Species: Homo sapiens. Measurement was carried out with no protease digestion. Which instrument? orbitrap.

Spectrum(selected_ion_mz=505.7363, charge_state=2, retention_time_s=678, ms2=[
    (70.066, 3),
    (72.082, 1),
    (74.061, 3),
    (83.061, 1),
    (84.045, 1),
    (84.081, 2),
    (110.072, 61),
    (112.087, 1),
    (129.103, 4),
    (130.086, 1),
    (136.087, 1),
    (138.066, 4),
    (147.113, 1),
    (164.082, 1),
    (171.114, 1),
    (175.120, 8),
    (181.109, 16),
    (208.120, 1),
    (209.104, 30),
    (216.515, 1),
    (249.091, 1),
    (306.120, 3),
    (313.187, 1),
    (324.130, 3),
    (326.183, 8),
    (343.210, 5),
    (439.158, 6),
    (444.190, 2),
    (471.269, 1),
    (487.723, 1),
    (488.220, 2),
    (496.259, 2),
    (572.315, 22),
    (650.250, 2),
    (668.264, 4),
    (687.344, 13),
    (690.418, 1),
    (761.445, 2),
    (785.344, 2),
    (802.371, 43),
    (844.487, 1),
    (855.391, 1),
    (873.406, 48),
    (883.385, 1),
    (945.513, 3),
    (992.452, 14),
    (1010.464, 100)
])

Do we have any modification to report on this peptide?
Modifications to report: none.

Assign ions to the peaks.
175.120: y1 +R; 343.210: y3 +PA; 471.269: y4 +Q; 572.315: y5 +T; 687.344: y6 +D; 802.371: y7 +D; 873.406: y8 +A; 209.104: b2 +HA; 324.130: b3 +D; 439.158: b4 +D; 668.264: b6 +TQ; 326.183: y3-NH3; 785.344: y7-NH3; 855.391: y8-H2O; 306.120: b3-H2O; 650.250: b6-H2O; 181.109: a2; 1010.464: precursor; 70.066: immonium P; 74.061: immonium T; 84.045: immonium Q-NH3; 110.072: immonium H; 112.087: immonium R-NH3

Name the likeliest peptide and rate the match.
{"HADDTQPAR": "almost certain, 99%"}

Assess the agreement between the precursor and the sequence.
m/z (calc) = 505.7361; error = +0.3 ppm.

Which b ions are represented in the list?
b2, b3, b4 and b6.

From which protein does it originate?
H(+)/Cl(-) exchange transporter 7 (CLCN7, P51798), residues 666 to 674.